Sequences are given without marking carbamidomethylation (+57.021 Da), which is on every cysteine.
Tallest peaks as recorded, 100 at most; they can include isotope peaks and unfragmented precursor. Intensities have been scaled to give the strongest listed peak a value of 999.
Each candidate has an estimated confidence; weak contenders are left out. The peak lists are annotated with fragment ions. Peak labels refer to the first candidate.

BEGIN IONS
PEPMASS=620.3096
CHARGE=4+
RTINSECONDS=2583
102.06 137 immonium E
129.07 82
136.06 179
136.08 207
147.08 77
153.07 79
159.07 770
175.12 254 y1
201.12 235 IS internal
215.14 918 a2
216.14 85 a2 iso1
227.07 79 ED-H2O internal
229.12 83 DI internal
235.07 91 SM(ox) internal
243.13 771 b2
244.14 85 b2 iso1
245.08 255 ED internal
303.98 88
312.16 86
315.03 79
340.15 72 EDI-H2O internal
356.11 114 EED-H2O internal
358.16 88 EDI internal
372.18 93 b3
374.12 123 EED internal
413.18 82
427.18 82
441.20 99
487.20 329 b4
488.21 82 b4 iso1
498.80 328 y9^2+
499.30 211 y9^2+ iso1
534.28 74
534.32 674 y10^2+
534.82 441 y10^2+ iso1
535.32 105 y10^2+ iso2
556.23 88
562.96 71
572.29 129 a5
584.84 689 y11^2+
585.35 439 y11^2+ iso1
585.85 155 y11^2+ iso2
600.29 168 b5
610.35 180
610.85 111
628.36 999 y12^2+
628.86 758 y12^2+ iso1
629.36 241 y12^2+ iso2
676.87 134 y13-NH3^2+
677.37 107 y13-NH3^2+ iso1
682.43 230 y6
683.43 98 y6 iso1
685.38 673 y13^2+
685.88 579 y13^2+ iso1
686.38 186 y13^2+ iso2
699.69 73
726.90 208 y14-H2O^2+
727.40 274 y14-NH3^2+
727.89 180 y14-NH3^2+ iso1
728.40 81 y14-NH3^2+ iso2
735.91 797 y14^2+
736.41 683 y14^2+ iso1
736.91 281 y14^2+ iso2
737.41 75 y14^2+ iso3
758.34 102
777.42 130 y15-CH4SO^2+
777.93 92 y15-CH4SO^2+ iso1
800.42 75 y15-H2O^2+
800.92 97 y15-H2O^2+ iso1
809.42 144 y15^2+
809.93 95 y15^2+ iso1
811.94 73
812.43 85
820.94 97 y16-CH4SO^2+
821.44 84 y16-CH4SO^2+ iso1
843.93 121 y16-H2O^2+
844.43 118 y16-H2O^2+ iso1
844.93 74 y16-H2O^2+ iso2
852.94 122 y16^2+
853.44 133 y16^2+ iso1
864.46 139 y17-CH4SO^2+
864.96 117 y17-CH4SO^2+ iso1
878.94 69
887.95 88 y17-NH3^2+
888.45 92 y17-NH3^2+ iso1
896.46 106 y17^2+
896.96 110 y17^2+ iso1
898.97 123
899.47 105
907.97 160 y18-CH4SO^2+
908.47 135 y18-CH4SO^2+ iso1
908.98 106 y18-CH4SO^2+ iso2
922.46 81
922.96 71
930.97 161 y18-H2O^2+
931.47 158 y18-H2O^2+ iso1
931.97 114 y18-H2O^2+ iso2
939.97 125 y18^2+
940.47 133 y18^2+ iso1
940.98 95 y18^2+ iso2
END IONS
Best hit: LEEDISSSM(ox)TNSTAASRPPVTLR (0.99)
Chemical formula: C101H172N30O40S; Explained intensity: 84%; Bonds covered: 15 of 22; Taxon: Mus musculus; Neutral mass: 2477.209 Da

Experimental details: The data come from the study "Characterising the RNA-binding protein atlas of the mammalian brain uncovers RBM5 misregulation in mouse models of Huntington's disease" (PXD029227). The biological source of the sample is Mus musculus. Experimental condition: material: brain hemisphere dissociated cells; genotype: wild type (R6/2 littermate); treatment: UV cross-linked (254 nm); extract: oligo(dT) pull-down of RNA-bound peptides; method: Q Exactive HF, C18 nanoLC, DDA. Protein cleavage by trypsin. The technique used to fragment the peptides was HCD.